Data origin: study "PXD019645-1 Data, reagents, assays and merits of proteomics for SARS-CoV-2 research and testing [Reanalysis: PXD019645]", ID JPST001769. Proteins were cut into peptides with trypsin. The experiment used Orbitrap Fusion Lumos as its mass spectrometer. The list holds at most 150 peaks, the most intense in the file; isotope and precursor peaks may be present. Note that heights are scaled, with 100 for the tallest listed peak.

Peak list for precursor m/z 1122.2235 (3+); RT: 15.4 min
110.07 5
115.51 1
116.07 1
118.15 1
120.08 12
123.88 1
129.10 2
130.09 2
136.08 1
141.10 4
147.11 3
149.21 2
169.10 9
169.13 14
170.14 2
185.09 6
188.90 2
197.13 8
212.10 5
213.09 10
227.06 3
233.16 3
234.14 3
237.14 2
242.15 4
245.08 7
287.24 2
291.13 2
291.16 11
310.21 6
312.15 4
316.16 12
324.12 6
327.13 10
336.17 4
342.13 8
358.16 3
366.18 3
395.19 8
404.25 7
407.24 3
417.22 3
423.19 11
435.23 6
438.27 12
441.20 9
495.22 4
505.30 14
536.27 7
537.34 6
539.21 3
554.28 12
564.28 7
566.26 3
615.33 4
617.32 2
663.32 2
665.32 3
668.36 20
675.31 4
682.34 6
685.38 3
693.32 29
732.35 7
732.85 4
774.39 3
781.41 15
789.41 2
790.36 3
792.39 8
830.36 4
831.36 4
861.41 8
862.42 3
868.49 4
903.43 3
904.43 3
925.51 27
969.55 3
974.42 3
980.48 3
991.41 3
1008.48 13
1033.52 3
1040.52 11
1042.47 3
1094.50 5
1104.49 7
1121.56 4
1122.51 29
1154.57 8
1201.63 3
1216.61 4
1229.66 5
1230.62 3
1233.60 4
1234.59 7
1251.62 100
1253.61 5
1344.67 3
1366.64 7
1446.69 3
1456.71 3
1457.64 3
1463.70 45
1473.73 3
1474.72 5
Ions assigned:
110.07 immonium H
120.08 immonium F
129.10 y(1)-H2O
130.09 y(1)-NH3
136.08 immonium Y
141.10 internal-PA-CO
147.11 y(1)
169.10 internal-PA
169.13 internal-PV-CO
170.14 internal-PV-CO 13C
185.09 internal-DP-CO
197.13 internal-PV
212.10 internal-PN
213.09 internal-DP
227.06 b(2)-H2O
234.14 y(2)
237.14 internal-HV
242.15 internal-LQ
245.08 b(2)
291.16 y(3)
310.21 internal-PVL
312.15 internal-DPV
316.16 internal-PAF
324.12 b(3)-H2O
327.13 internal-DPN
336.17 internal-PTH
342.13 b(3)
358.16 internal-VEE
366.18 internal-HVE
404.25 y(4)
423.19 b(4)-H2O
435.23 internal-VPTH
438.27 internal-PVLQ
441.20 b(4)
495.22 internal-HVEE
505.30 y(5)
536.27 b(5)-H2O
537.34 internal-PVLQV
539.21 internal-PDPND
554.28 b(5)
564.28 internal-PTHVE
665.32 b(6)-NH3
668.36 y(6)
675.31 y(13)-NH3²⁺
682.34 b(6)
693.32 internal-PTHVEE
732.35 y(14)²⁺
732.85 y(14)²⁺ 13C
781.41 b(7)
862.42 y(16)²⁺
925.51 y(9)
1040.52 y(10)
1154.57 y(11)
1233.60 y(12)-H2O
1234.59 y(12)-NH3
1251.62 y(12)
1344.67 b(12)
1366.64 y(13)
1446.69 y(14)-NH3
1456.71 b(13)-NH3
1463.70 y(14)
1473.73 b(13)
Suggested sequence: EDPVLQVPTHVEEPAFLPDPNDGSLYTLGSK
Reliability: high
Elemental formula: C151H230N36O51 | Matched intensity: 76% | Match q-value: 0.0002